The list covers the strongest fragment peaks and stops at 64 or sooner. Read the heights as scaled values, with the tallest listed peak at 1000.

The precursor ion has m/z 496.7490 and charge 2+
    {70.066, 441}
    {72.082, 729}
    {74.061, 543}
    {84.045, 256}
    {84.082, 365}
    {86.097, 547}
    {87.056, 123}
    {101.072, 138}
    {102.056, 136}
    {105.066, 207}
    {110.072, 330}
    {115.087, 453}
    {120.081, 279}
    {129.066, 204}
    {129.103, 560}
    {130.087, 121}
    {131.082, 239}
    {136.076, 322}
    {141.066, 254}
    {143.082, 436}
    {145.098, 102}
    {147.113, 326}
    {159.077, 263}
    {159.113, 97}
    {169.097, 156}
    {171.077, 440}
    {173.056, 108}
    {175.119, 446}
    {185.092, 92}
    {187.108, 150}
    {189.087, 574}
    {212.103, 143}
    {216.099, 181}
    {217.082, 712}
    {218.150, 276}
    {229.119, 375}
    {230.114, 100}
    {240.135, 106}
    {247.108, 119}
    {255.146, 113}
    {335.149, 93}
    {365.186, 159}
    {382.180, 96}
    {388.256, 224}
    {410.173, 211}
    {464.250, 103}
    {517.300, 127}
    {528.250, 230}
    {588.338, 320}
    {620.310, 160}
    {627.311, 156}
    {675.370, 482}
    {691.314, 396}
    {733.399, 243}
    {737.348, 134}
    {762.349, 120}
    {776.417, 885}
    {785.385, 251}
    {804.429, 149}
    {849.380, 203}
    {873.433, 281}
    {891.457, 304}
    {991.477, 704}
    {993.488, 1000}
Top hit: TDTSAEGLAK - very strong
PTMs: none
Chemical formula: C40H69N11O18
Precursor mass error: +1.3 ppm
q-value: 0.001
Protein match: Acetyl-CoA C-acetyltransferase (HWQ14_09445, A0A7H8UGI3)
Protein positions: 222-231
Observed mass: 991.483 Da
Order not fixed by the main ion series: T1-D2, G7-L8
Peaks accounted for:
74.06 → a(1)+
84.05 → Imm-E-H2O
84.08 → Imm-K-NH3
86.10 → Imm-L/I
102.06 → Imm-E
129.10 → y(1)-H2O+
130.09 → y(1)-NH3+
147.11 → y(1)+
189.09 → a(2)+
217.08 → b(2)+
218.15 → y(2)+
388.26 → y(4)+
517.30 → y(5)+
588.34 → y(6)+
675.37 → y(7)+
776.42 → y(8)+
873.43 → y(9)-H2O+

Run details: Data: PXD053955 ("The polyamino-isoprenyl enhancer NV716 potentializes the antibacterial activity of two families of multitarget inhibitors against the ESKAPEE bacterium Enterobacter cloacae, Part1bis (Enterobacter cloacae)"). Source species: Enterobacter cloacae. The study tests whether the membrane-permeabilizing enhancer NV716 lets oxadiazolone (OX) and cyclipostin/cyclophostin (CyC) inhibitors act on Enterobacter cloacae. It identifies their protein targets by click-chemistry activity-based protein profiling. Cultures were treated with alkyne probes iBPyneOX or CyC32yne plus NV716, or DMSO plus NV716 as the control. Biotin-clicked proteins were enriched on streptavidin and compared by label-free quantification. Sample conditions: strain: ATCC 23355; material: cell lysate; extract: streptavidin enrichment of click-labelled proteins. Enzyme used for proteolysis: trypsin. What were the spectra measured on? Q Exactive Plus. The peak lists were processed by MaxQuant, which moves fragments of known charge to their 1+ m/z.